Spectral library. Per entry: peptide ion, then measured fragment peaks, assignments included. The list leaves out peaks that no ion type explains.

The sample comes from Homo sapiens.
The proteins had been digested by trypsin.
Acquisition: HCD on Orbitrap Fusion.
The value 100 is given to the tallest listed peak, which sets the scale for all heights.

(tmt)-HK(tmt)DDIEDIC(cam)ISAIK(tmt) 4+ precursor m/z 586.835
110.071	6	H immonium
133.043	14	C(cam) immonium
159.076	2	int SA
183.113	2	int IS-H2O
201.124	2	int IS
230.170	6	tag ion
245.183	2	y2++
343.143	5	int C(cam)IS-H2O
361.155	1	int C(cam)IS
367.230	2	b1
376.276	41	y1
420.260	5	b3++
437.903	13	b7+++
477.774	12	b4++
489.360	38	y2
534.316	6	b5++
560.397	24	y3
595.648	2	b11+++
598.838	11	b6++
629.418	2	y4-H2O
647.350	2	b7-H2O++
647.430	45	y4
656.351	100	b7++
703.889	1	b8-H2O++
712.894	45	b8++
760.514	9	y5
784.397	2	b9-NH3++
792.909	29	b9++
849.450	3	b10++
883.962	7	b11-H2O++
892.966	2	b11++
919.477	2	b12-H2O++
Assignment confidence: 99%

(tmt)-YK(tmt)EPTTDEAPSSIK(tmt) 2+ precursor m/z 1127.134
230.170	73	tag ion
376.275	90	y1
393.234	12	b1
489.359	17	y2
576.391	16	y3
711.878	12	b8++
722.498	15	a2
747.398	21	b9++
750.490	31	b2
760.478	92	y5
831.516	41	y6
851.538	27	a3
874.452	9	b12-NH3++
879.534	100	b3
931.010	16	y13++
960.556	58	y7
1075.581	13	y8
1077.637	16	b5
1118.124	52	p-H2O++
1176.634	13	y9
1277.676	8	y10
1293.708	69	b7
1356.717	9	y11-H2O
1374.734	78	y11
1422.756	29	b8
1493.792	58	b9
1503.772	16	y12
1504.777	17	y12 isotope
1677.875	11	b11
1764.899	11	b12
1877.992	12	b13
1878.993	16	b13 isotope
Assignment confidence: 99%

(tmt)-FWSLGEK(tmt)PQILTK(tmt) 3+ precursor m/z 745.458
230.170	100	tag ion
349.244	15	a1
376.276	36	y1
377.239	29	b1
477.323	18	y2
563.316	15	b2
590.409	31	y3
643.434	24	y7++
650.351	16	b3
653.883	53	b7++
703.492	14	y4
736.471	24	y9++
739.453	13	p-H2O+++
739.788	31	p-H2O+++ isotope
763.433	11	b4
766.439	16	b9++
766.941	20	b9++ isotope
822.978	17	b10++
823.483	20	b10++ isotope
836.524	18	y11++
837.028	31	y11++ isotope
879.523	12	b11++
880.026	18	b11++ isotope
928.603	67	y6
949.501	23	b6
Assignment confidence: 99%